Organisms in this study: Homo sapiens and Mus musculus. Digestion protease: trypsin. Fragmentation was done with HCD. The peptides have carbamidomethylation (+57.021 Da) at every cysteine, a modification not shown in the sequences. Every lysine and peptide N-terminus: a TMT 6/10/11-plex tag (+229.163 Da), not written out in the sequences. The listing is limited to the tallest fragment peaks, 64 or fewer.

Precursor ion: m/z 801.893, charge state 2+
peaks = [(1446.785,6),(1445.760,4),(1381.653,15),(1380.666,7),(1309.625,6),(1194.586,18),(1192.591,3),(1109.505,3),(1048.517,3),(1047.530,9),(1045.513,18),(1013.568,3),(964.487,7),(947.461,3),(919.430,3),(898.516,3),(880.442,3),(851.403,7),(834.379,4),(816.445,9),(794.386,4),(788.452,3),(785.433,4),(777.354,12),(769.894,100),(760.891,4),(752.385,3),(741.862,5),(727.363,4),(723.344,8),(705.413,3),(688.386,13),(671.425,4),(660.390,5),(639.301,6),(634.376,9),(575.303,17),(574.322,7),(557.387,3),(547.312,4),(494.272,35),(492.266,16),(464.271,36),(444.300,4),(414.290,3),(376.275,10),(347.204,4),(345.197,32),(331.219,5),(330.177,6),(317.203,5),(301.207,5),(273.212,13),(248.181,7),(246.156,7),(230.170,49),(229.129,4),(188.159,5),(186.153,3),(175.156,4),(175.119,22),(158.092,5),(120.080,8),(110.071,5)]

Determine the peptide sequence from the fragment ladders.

Precursor at m/z 801.893 and 2+, hence neutral mass 1601.771 Da.

y series | from C-terminus | start H2O + H+ (19.018):
y1 175.119: +156.101 = R
y2 246.156: +71.037 = A
y3 347.204: +101.048 = T
y4 494.272: +147.068 = F
y? 723.344: +229.072 = a gap consistent with D + N
y? 851.403: +128.059 = Q
y? 964.487: +113.084 = L/I
The last y ion falls 638.29 short of MH+, which corresponds to a gap, left open

b ions: N-terminus first, starting mass one proton (1.007):
b1 345.197: +344.190 = D with the terminal +229.16
b2 492.266: +147.069 = F
b3 639.301: +147.035 = M(+15.99)
b4 752.385: +113.084 = L/I
b5 880.442: +128.057 = Q
b? 1109.505: +229.063 = a gap consistent with D + N

Result: DFM[+15.9949]LQ<229.063>FTAR, incomplete where a mass is shown. Each L may be isoleucine.

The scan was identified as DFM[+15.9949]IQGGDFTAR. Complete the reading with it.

229.063 Da is GGD, whose residues add up to 229.070.
Calculated mass 1601.771 Da; observed 1601.771 Da.

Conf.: confident
Identified fragments:
| m/z | ion |
|---|---|
| 769.89 | p-CH4SO^2+ |
| 230.17 | cleaved tag |
| 464.27 | a2 |
| 494.27 | y4 |
| 345.20 | b1 |
| 175.12 | y1 |
| 1194.59 | y11-CH4SO |
| 1045.51 | b8-CH4SO |
| 575.30 | b3-CH4SO |
| 492.27 | b2 |
| 688.39 | b4-CH4SO |
| 816.45 | b5-CH4SO |
| 723.34 | y7 |
| 120.08 | Imm-F |
| 851.40 | y8 |
| 246.16 | y2 |
| 964.49 | y9 |
| 639.30 | b3 |
| 330.18 | y3-NH3 |
| 317.20 | a1 |
| 158.09 | y1-NH3 |
| 229.13 | y2-NH3 |
| 834.38 | y8-NH3 |
| 347.20 | y3 |
| 752.39 | b4 |
| 947.46 | y9-NH3 |
| 880.44 | b5 |
| 1192.59 | b9-CH4SO |
| 1109.51 | b8 |